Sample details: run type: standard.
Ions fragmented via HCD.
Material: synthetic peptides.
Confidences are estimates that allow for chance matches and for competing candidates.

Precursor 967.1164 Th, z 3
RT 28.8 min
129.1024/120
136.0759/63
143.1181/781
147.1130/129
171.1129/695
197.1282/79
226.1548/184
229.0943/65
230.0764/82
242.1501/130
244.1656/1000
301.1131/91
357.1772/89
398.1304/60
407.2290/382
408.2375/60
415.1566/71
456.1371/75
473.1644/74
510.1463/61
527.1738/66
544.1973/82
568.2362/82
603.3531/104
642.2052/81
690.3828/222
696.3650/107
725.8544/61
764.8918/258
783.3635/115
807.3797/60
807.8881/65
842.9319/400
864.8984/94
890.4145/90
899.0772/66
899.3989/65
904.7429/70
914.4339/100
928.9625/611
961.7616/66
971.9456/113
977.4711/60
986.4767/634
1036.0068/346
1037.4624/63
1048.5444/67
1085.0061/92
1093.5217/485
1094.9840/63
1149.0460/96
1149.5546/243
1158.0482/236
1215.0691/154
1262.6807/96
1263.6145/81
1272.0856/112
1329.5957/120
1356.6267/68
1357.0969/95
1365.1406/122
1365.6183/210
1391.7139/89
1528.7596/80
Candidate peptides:
* AVADNNEDVDGDGVHEITSRDSPVYPK | 0.99
Theoretical neutral mass: 2898.3268 Da | Precursor mass error: +0.2 ppm | Intensity explained: 79% | Bond coverage: 19 of 26 | Order not fixed by the main ion series: A1-V2, G11-D12, G13-V14, I17-T18, S19-D21, P23-V24
Assignments:
m/z 147.1130: y1
m/z 244.1656: y2
m/z 407.2290: y3
m/z 603.3531: y5
m/z 690.3828: y6
m/z 1048.5444: y9
m/z 1262.6807: y11
m/z 1391.7139: y12
m/z 696.3650: y12(2+)
m/z 764.8918: y13(2+)
m/z 842.9319: y15(2+)
m/z 928.9625: y17(2+)
m/z 986.4767: y18(2+)
m/z 1036.0068: y19(2+)
m/z 1093.5217: y20(2+)
m/z 1158.0482: y21(2+)
m/z 1215.0691: y22(2+)
m/z 1272.0856: y23(2+)
m/z 1329.5957: y24(2+)
m/z 171.1129: b2
m/z 242.1501: b3
m/z 357.1772: b4
m/z 129.1024: y1-H2O
m/z 226.1548: y2-H2O
m/z 977.4711: y18-H2O(2+)
m/z 1085.0061: y20-NH3(2+)
m/z 1149.0460: y21-H2O(2+)
m/z 568.2362: b6-NH3
m/z 143.1181: a2
m/z 197.1282: internal-PV
m/z 229.0943: internal-NN
m/z 230.0764: internal-DN
m/z 301.1131: internal-ADN
m/z 415.1566: internal-ADNN
m/z 473.1644: internal-DNNE
m/z 136.0759: Y immonium
m/z 1149.5546: y21-H2O(2+) 13C